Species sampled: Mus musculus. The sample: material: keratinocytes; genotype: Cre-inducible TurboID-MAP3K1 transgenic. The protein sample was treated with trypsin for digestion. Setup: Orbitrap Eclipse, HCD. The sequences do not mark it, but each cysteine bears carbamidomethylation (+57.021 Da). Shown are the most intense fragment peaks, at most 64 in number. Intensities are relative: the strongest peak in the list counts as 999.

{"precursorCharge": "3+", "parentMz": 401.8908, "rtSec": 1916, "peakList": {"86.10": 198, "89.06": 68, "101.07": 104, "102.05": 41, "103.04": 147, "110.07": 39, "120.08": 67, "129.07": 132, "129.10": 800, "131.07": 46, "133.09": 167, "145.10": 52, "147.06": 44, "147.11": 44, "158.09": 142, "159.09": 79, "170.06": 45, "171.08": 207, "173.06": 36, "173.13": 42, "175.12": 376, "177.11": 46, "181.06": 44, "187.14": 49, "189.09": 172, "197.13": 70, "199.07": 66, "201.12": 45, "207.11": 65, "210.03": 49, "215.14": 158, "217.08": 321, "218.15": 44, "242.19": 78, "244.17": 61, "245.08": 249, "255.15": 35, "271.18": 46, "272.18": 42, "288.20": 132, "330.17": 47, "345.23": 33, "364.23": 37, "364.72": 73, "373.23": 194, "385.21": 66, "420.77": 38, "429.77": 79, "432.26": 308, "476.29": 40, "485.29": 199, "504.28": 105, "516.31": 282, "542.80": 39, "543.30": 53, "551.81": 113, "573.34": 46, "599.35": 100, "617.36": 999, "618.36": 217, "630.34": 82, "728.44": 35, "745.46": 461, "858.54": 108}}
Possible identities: {"TDELKTDLLR": "99%"}
Modified residues: none
Molecular formula: C51H90N14O19
Calculated monoisotopic mass: 1202.6507 Da
Intensity explained: 55%
Bond coverage: 8 of 9
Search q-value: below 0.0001
Species: Mus musculus
Stretches of unproven order: D7-L8
Annotation: 175.12 = y1+, 288.20 = y2+, 516.31 = y4+, 617.36 = y5+, 745.46 = y6+, 373.23 = y6++, 858.54 = y7+, 429.77 = y7++, 551.81 = y9++, 217.08 = b2+, 158.09 = y1-NH3+, 271.18 = y2-NH3+, 599.35 = y5-H2O+, 364.23 = y6-H2O++, 364.72 = y6-NH3++, 420.77 = y7-H2O++, 485.29 = y8-H2O++, 542.80 = y9-H2O++, 543.30 = y9-NH3++, 199.07 = b2-H2O+, 189.09 = a2+, 242.19 = internal LK, 245.08 = internal DE, 330.17 = internal TDL, 86.10 = imm L/I, 102.05 = imm E